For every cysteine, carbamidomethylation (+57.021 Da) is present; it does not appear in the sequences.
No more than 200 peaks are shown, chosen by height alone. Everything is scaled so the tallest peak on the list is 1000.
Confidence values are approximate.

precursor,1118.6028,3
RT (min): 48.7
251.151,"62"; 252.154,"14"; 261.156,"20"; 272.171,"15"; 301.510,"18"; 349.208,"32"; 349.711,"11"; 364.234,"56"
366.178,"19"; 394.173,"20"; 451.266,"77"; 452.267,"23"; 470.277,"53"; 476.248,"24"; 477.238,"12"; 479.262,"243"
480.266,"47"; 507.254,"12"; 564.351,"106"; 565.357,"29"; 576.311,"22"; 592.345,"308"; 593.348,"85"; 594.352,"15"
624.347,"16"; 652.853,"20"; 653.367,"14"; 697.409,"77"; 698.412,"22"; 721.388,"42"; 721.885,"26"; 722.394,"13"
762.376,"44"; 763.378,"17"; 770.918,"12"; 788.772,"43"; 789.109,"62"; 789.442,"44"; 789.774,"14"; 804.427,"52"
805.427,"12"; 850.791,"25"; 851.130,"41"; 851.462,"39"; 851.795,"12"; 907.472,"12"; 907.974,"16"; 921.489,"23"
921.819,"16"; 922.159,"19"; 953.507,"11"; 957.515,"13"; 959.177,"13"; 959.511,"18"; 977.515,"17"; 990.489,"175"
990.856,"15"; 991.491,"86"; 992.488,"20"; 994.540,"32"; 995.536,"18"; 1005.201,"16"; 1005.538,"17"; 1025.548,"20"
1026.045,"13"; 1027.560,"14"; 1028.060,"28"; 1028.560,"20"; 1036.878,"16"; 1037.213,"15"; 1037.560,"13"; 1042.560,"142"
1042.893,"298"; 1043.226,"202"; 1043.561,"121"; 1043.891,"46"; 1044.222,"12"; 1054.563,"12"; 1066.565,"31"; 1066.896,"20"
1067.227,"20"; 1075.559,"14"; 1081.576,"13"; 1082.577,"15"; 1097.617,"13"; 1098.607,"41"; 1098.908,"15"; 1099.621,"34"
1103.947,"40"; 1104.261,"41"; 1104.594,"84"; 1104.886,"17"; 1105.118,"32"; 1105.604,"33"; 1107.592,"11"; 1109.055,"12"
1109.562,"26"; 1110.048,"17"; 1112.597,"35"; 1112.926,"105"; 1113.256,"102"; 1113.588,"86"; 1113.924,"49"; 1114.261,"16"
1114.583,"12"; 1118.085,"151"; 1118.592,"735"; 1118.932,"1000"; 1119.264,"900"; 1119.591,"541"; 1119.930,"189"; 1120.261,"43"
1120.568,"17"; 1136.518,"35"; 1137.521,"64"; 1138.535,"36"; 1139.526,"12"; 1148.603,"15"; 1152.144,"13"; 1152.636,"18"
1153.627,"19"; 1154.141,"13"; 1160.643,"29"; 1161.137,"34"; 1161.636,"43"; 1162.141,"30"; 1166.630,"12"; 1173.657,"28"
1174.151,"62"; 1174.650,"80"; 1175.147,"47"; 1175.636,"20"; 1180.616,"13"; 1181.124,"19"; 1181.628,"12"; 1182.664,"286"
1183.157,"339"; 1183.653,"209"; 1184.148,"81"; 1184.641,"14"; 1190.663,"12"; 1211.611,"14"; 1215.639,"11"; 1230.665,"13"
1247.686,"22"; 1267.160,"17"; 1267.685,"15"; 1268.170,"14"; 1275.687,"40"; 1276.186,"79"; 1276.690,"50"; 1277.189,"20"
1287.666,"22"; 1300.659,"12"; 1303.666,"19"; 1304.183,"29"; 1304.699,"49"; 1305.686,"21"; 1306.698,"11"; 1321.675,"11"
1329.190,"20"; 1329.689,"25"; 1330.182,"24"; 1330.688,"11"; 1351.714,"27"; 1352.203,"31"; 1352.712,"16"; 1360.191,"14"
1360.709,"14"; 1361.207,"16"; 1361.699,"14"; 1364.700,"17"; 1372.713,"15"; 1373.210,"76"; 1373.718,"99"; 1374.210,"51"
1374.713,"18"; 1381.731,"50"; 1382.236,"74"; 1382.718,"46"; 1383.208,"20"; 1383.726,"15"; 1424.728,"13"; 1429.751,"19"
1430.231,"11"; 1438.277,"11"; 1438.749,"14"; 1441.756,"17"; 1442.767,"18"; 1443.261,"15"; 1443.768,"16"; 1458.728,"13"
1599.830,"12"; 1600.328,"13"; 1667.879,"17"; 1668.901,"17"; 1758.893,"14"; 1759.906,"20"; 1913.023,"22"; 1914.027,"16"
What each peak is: 272.171: y(2) +PR; 470.277: y(4) +PT; 697.409: y(6) +AR; 349.208: y(6)++; 994.540: y(9) +PAE; 1190.663: y(11) +PV; 1247.686: y(12) +G; 624.347: y(12)++; 652.853: y(13)++ +G; 1441.756: y(14) +H; 721.388: y(14)++; 770.918: y(15)++ +V; 1027.560: y(20)++; 1182.664: y(23)++ +GPR; 1275.687: y(25)++ +AD; 1381.731: y(27)++ +PD; 1438.277: y(28)++ +L; 1042.560: y(30)+++ +LH; 479.262: b(4); 592.345: b(5) +L; 804.427: b(7) +PD; 990.489: b(9) +AD; 1300.659: b(12) +GPR; 907.472: b(17)++; 1913.023: b(18) +V; 1025.548: b(19)++ +H; 1082.577: b(21)++ +GG; 1180.616: b(23)++ +PV; 1329.190: b(26)++ +PAE; 1364.700: b(27)++ +A; 1442.767: b(28)++ +R; 977.515: y(9)-NH3; 1173.657: y(11)-NH3; 1230.665: y(12)-NH3; 1287.666: y(13)-NH3; 1424.728: y(14)-NH3; 1174.151: y(23)-NH3++; 1267.160: y(25)-NH3++; 1372.713: y(27)-H2O++; 1373.210: y(27)-NH3++; 1429.751: y(28)-NH3++; 451.266: a(4); 564.351: a(5); 1112.597: p-H2O+++; 1112.926: p-NH3+++; 1118.592: p+++; 251.151: int LH; 364.234: int LHL; 366.178: int DLH; 252.154: int LH isotope; 349.711: y(6)++ isotope; 452.267: a(4) isotope; 480.266: b(4) isotope; 565.357: a(5) isotope; 593.348: b(5) isotope; 594.352: b(5) 2nd isotope; 698.412: y(6) isotope; 721.885: y(14)++ isotope; 805.427: b(7) isotope; 907.974: b(17)++ isotope; 991.491: b(9) isotope; 992.488: b(9) 2nd isotope; 995.536: y(9) isotope; 1026.045: b(19)++ isotope; 1028.060: y(20)++ isotope; 1028.560: y(20)++ 2nd isotope; 1042.893: y(30)+++ isotope; 1043.226: y(30)+++ 2nd isotope; 1043.561: y(30)+++ 3rd isotope; 1113.256: p-NH3+++ isotope; 1113.588: p-NH3+++ 2nd isotope; 1113.924: p-NH3+++ 3rd isotope; 1118.932: p+++ isotope; 1119.264: p+++ 2nd isotope; 1119.591: p+++ 3rd isotope; 1174.650: y(23)-NH3++ isotope; 1175.147: y(23)-NH3++ 2nd isotope; 1181.124: b(23)++ isotope; 1181.628: b(23)++ 2nd isotope; 1183.157: y(23)++ isotope; 1183.653: y(23)++ 2nd isotope; 1184.148: y(23)++ 3rd isotope; 1276.186: y(25)++ isotope; 1276.690: y(25)++ 2nd isotope; 1277.189: y(25)++ 3rd isotope; 1329.689: b(26)++ isotope; 1330.182: b(26)++ 2nd isotope; 1330.688: b(26)++ 3rd isotope; 1373.718: y(27)-NH3++ isotope; 1374.210: y(27)-NH3++ 2nd isotope; 1374.713: y(27)-NH3++ 3rd isotope; 1382.236: y(27)++ isotope; 1443.261: b(28)++ isotope; 1443.768: b(28)++ 2nd isotope; 1914.027: b(18) isotope
Top candidate: IDLHLPDADGPRPAVVFVHGGPVPAEARPTPR
Confidence: good, 90%
Formula: C151H237N45O42; Monoisotopic mass: 3352.7793 Da; Explained intensity: 76%; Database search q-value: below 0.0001; Observed mass: 3352.787 Da; Order not fixed by the main ion series: I1-D2, L3-H4, P6-D7, A8-D9, G10-R12, P13-F17, P22-V23, P24-E26, P29-T30, P31-R32

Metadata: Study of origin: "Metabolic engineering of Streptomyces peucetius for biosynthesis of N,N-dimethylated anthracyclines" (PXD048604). Sample: Streptomyces peucetius subsp. caesius. Digest: trypsin. Measured on Q Exactive HF (HCD).